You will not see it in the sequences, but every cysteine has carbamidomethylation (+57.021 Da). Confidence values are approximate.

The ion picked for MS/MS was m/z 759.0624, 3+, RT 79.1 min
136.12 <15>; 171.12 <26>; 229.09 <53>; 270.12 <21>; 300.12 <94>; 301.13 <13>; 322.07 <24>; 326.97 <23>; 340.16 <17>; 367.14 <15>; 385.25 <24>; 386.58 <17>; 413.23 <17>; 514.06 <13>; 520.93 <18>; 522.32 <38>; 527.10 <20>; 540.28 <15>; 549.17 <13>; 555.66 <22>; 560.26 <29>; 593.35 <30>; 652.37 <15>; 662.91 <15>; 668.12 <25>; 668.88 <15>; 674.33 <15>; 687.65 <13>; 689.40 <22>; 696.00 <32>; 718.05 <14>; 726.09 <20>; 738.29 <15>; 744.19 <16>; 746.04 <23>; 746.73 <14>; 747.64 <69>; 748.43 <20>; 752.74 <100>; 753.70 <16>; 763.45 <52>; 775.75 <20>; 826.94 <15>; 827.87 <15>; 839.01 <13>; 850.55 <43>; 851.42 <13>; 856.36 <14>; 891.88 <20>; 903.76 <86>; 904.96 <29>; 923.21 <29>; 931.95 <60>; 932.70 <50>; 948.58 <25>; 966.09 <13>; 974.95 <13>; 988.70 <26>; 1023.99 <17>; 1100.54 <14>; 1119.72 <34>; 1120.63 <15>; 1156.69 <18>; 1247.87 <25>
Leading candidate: LDALGPFADKGAPTASGLAAEFR (0.99)
Mods: none
Formula: C102H159N27O32
Bonds covered: 12 of 22
Measured neutral mass: 2274.165 Da
Residues whose order the peaks leave open: L1-D2, P6-A8, D9-K10, G11-A12, P13-A15, G17-L18, A20-E21, F22-R23
Peaks accounted for:
136.12 <15> [unknown]; 171.12 <26> [unknown]; 229.09 <53> [b2]; 270.12 <21> [unknown]; 300.12 <94> [b3]; 301.13 <13> [unknown]; 322.07 <24> [y2]; 326.97 <23> [unknown]; 340.16 <17> [unknown]; 367.14 <15> [unknown]; 385.25 <24> [a4]; 386.58 <17> [unknown]; 413.23 <17> [b4]; 514.06 <13> [unknown]; 520.93 <18> [unknown]; 522.32 <38> [y4]; 527.10 <20> [unknown]; 540.28 <15> [unknown]; 549.17 <13> [unknown]; 555.66 <22> [unknown]; 560.26 <29> [y11(2+)]; 593.35 <30> [y5]; 652.37 <15> [unknown]; 662.91 <15> [unknown]; 668.12 <25> [unknown]; 668.88 <15> [unknown]; 674.33 <15> [unknown]; 687.65 <13> [unknown]; 689.40 <22> [y6-17]; 696.00 <32> [unknown]; 718.05 <14> [unknown]; 726.09 <20> [unknown]; 738.29 <15> [unknown]; 744.19 <16> [unknown]; 746.04 <23> [y15(2+)]; 746.73 <14> [unknown]; 747.64 <69> [unknown]; 748.43 <20> [unknown]; 752.74 <100> [unknown]; 753.70 <16> [unknown]; 763.45 <52> [y7]; 775.75 <20> [unknown]; 826.94 <15> [unknown]; 827.87 <15> [unknown]; 839.01 <13> [unknown]; 850.55 <43> [y8]; 851.42 <13> [y8+i]; 856.36 <14> [unknown]; 891.88 <20> [unknown]; 903.76 <86> [y18(2+)]; 904.96 <29> [unknown]; 923.21 <29> [unknown]; 931.95 <60> [y19(2+)]; 932.70 <50> [unknown]; 948.58 <25> [unknown]; 966.09 <13> [unknown]; 974.95 <13> [unknown]; 988.70 <26> [y20(2+)]; 1023.99 <17> [y21(2+)]; 1100.54 <14> [unknown]; 1119.72 <34> [y11]; 1120.63 <15> [y11+i]; 1156.69 <18> [b12]; 1247.87 <25> [y13]

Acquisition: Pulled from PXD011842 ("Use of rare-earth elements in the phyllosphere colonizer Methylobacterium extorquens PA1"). Sample from Methylorubrum extorquens PA1. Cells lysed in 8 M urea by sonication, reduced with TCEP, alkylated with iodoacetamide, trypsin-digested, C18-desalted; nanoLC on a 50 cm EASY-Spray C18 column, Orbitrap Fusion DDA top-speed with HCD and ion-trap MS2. Sample conditions: strain: PA1; material: bacterial cells; setting: in planta (Arabidopsis thaliana phyllosphere). Enzymatic digestion was performed using trypsin. Measured on Orbitrap Fusion (HCD). Fragment masses are of low resolution, good to about 0.5 m/z.